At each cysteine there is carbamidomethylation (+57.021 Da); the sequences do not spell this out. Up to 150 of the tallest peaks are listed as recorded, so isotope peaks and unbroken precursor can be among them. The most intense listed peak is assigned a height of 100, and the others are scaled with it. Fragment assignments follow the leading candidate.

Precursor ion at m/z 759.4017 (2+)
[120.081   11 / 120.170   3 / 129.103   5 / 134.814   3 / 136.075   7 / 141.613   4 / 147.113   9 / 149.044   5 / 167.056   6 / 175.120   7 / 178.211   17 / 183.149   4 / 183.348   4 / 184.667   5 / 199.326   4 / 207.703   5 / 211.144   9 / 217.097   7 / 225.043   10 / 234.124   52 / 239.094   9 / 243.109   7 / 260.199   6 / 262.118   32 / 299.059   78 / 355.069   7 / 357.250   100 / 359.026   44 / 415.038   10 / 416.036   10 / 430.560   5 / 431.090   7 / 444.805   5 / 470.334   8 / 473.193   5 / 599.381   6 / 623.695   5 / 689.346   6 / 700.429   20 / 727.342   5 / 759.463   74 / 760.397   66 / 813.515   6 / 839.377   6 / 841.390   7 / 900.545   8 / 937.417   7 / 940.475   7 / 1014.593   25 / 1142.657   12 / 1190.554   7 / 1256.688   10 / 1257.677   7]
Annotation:
  147.11 y1
  260.20 y2
  357.25 y3
  470.33 y4
  599.38 y5
  700.43 y6
  813.52 y7
  900.55 y8
  1014.59 y9
  1142.66 y10
  1256.69 y11
  262.12 b2
  129.10 y1-H2O
  234.12 a2
  183.15 internal-IP-CO
  211.14 internal-IP
  243.11 internal-NQ
  120.08 imm(F)
Best candidate: NFNQNSITEIPLK (prob. 0.99)
Mass error: +0.2 ppm
Explained intensity: 41%
Cleavages seen: 11 of 12
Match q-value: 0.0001
Source protein: Flocculation protein FLO11 (LOC113504399, A0A7E5WQ43)
Protein positions: 816-828
Precursor neutral mass: 1516.789 Da
Order taken from the database: N1-F2

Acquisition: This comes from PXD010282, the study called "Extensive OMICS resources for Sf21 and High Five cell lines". The study covers Spodoptera frugiperda and Trichoplusia ni. Sample details: strain: High Five; material: cells; extract: tryptic peptides, high pH reversed-phase prefractionated; method: MaxQuant Andromeda peak list, HCD FTMS. Enzyme used for proteolysis: trypsin. Where isotope peaks gave a fragment's charge, it was converted to its singly charged m/z.